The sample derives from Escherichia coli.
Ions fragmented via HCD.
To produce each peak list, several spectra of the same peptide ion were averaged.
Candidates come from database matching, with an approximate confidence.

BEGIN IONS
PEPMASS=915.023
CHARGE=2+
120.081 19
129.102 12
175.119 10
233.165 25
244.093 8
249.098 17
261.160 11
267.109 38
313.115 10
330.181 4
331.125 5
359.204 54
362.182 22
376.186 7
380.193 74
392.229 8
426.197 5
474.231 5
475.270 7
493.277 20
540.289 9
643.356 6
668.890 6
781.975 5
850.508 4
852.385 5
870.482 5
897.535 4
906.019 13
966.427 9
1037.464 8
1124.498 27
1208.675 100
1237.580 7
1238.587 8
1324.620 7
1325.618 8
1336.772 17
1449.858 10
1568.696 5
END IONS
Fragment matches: y1 (175.119) | y7 (643.356) | y9 (870.482) | y12 (1208.675) | y13 (1336.772) | y13²⁺ (668.890) | y14 (1449.858) | y15²⁺ (781.975) | y16²⁺ (850.508) | b2 (267.109) | b3 (380.193) | b4 (493.277) | b2-H2O (249.098) | b3-H2O (362.182) | b4-H2O (475.270) | parent-H2O²⁺ (906.019)
Top candidate: EHLLKPLQQVSGPLGGR (0.99)
Modified residues: none | Chemical formula: C81H137N25O23 | Monoisotopic mass: 1828.0319 Da | Explained intensity: 57% | Cleavages seen: 8 of 16 | Stretches of unproven order: P6-Q8, Q9-V10, S11-G16